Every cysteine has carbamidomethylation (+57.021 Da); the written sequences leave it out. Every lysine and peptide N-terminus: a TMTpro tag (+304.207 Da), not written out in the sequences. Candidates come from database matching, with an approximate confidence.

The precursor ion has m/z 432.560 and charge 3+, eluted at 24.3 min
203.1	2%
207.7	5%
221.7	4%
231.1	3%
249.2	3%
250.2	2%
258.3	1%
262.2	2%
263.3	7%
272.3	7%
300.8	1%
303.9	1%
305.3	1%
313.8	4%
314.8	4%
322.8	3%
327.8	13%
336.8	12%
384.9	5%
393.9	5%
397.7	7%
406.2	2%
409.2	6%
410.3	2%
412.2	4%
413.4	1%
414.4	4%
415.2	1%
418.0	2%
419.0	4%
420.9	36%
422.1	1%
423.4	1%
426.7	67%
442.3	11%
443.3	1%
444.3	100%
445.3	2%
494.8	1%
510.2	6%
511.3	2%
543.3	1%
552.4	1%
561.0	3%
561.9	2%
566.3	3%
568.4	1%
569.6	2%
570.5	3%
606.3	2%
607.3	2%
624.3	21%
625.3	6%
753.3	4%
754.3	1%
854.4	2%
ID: HTENTFSR
Probability correct: 0.99
Intensity explained: 68% | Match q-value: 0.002 | From protein: Caldesmon (CALD1, Q05682) | Protein positions: 505-512 | Taxon: Homo sapiens | Measured neutral mass: 1294.658 Da
What each peak is:
203.1	2% <unknown>
207.7	5% <unknown>
221.7	4% <b1^2>
231.1	3% <unknown>
249.2	3% <unknown>
250.2	2% <unknown>
258.3	1% <unknown>
262.2	2% <unknown>
263.3	7% <unknown>
272.3	7% <b2^2>
300.8	1% <unknown>
303.9	1% <unknown>
305.3	1% <unknown>
313.8	4% <unknown>
314.8	4% <unknown>
322.8	3% <unknown>
327.8	13% <b3-H2O^2>
336.8	12% <b3^2>
384.9	5% <unknown>
393.9	5% <b4^2>
397.7	7% <unknown>
406.2	2% <unknown>
409.2	6% <y3>
410.3	2% <unknown>
412.2	4% <unknown>
413.4	1% <unknown>
414.4	4% <a1>
415.2	1% <unknown>
418.0	2% <unknown>
419.0	4% <unknown>
420.9	36% <unknown>
422.1	1% <unknown>
423.4	1% <unknown>
426.7	67% <precursor-H2O^3>
442.3	11% <b1>
443.3	1% <b1 isotope>
444.3	100% <b5^2>
445.3	2% <unknown>
494.8	1% <unknown>
510.2	6% <y4>
511.3	2% <y4 isotope>
543.3	1% <unknown>
552.4	1% <unknown>
561.0	3% <unknown>
561.9	2% <unknown>
566.3	3% <unknown>
568.4	1% <unknown>
569.6	2% <unknown>
570.5	3% <unknown>
606.3	2% <unknown>
607.3	2% <unknown>
624.3	21% <y5>
625.3	6% <y5 isotope>
753.3	4% <y6>
754.3	1% <y6 isotope>
854.4	2% <unknown>

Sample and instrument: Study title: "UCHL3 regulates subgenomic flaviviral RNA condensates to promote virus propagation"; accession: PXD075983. In terms of species, the sample is from Homo sapiens. Recorded for this sample: strain: HEK293; material: streptavidin pulldown of cell lysate; extract: biotinylated proteins (BASU proximity labelling, streptavidin enrichment); mixed conditions: ZIKV sfRNA-BoxB or control RNA motif, Zika virus or mock infection. Proteins were digested with trypsin. The spectra come from Q Exactive HF, and fragmentation was by CID. Low-resolution MS/MS; allow 0.5 m/z on fragment masses.